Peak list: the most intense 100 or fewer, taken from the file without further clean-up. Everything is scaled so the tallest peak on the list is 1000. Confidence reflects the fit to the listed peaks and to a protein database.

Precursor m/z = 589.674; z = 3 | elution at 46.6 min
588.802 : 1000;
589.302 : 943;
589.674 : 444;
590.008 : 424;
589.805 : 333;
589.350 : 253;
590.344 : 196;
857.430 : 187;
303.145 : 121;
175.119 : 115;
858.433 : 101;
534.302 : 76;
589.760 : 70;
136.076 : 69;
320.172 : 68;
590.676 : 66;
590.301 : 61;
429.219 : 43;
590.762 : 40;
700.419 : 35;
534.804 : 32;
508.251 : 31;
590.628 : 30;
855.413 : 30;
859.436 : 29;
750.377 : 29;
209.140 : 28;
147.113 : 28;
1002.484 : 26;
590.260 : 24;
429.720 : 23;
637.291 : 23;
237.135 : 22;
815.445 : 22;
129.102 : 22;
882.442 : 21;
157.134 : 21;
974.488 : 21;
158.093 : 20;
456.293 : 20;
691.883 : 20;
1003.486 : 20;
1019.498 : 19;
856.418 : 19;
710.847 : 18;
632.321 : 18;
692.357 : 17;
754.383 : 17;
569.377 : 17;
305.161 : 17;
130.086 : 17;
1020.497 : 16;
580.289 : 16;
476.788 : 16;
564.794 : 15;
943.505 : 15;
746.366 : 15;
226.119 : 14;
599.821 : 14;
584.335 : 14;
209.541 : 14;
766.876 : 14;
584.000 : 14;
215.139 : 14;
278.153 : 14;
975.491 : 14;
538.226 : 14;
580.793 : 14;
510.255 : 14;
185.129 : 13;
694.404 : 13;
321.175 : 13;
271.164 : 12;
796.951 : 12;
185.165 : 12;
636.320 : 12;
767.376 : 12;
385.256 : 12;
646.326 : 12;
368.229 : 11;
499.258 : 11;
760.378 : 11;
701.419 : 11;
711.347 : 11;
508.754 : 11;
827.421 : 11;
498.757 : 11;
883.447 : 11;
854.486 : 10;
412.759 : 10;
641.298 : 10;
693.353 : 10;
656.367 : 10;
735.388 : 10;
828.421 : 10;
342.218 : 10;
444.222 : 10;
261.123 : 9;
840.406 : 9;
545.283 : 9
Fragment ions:
158.093 y1-NH3
175.119 y1
271.164 b4(2+)
368.229 y3-NH3
385.256 y3
412.759 b7(2+)
456.293 y4
476.788 b8(2+)
534.302 b9(2+)
534.804 b9(2+) iso1
569.377 y5
584.000 parent-NH3(3+)
584.335 parent-NH3(3+) iso1
589.674 parent(3+)
590.008 parent(3+) iso1
590.344 parent(3+) iso2
590.676 parent(3+) iso3
599.821 b10(2+)
656.367 b11(2+)
691.883 b12(2+)
694.404 b6-NH3
700.419 y6
701.419 y6 iso1
796.951 b14(2+)
815.445 y7
943.505 y8
Top candidate: RRVEGILQDMLAPIR (fairly high); or RRIEGVLQDMLAPIR (very low)
The evidence is split between these peptides.
Modified residues: none; Calculated monoisotopic mass: 1765.9985 Da; Matched intensity: 28%; Cleavages seen: 8 of 14; Species: Cupriavidus necator; Precursor neutral mass: 1766.000 Da
Likely co-fragmented peptide: HVDDAVLHQIYEAMK, 3+, precursor 590.29. Ions: y1 147.113, b2 237.135, y2 278.153, b5 538.226, b6 637.291, y5 641.298, b7 750.377, y6 754.383, y7 882.442, y8 1019.498

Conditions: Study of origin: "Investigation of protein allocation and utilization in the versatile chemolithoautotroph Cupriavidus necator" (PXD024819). Sample from Cupriavidus necator H16. Sample details: strain: H16 (DSM 428); genome: GCA_000009285.2; material: whole cells; setting: chemostat steady state; medium: minimal medium, ammonium limitation (fructose carbon source); dilution rate: 0.25 per hour. The digesting enzyme was trypsin. Fragment spectra were generated by HCD and measured on Q Exactive HF.